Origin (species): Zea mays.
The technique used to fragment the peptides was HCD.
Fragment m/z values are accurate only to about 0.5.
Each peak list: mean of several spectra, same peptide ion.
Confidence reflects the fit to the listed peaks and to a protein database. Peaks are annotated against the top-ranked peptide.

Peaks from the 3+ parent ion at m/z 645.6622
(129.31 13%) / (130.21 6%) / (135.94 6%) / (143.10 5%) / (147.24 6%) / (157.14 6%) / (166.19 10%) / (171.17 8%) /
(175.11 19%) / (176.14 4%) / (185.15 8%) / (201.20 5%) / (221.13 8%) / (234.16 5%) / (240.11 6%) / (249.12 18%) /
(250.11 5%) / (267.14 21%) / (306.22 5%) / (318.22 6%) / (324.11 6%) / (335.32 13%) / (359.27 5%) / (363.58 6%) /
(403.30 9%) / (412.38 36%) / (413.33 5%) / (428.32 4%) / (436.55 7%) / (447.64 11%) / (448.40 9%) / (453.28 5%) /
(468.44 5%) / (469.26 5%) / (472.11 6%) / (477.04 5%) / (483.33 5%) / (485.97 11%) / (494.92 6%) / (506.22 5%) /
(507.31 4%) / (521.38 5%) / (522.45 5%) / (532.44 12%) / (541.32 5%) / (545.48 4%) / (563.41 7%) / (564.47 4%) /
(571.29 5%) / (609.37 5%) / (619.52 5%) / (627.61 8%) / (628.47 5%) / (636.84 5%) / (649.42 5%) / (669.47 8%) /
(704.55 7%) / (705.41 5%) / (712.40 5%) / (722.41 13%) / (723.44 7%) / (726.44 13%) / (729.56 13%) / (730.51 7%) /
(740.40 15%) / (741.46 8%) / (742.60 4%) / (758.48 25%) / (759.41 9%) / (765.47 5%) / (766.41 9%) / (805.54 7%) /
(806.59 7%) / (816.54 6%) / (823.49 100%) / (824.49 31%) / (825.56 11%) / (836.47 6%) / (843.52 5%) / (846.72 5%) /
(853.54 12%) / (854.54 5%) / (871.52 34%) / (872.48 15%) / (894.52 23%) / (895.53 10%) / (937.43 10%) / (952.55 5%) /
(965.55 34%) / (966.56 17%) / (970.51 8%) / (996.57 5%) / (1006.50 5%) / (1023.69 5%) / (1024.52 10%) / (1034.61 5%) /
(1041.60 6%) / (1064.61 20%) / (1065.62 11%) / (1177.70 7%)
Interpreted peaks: y7 = 823.49, y7^2 = 412.38, y9 = 965.55, b8 = 871.52, y7+i = 824.49, b7 = 758.48, y8 = 894.52, b2 = 267.14, y10 = 1064.61, y1 = 175.11, b2-18 = 249.12, y9+i = 966.56, b7-18 = 740.40, b8+i = 872.48, y6 = 726.44, y5^2 = 335.32, b8-18 = 853.54, y4 = 532.44, y10+i = 1065.62, b9^2 = 485.97, y8+i = 895.53, b7+i = 759.41, y3 = 403.30, b7-18+i = 741.46, b9 = 970.51, y5 = 669.47, y11 = 1177.70, b3 = 324.11, y1-18 = 157.14, b10 = 1041.60, b16^2 = 816.54, b8-18+i = 854.54, b9-18 = 952.55, b10^2 = 521.38, b3-18 = 306.22, b4-18 = 453.28
Best hit: EHGFSSLIVAAPGHEVER
Confidence: 0.99
Formula: C85H131N25O27; Matched intensity: 59%; Order not shown by the fragments: E1-H2, F4-L7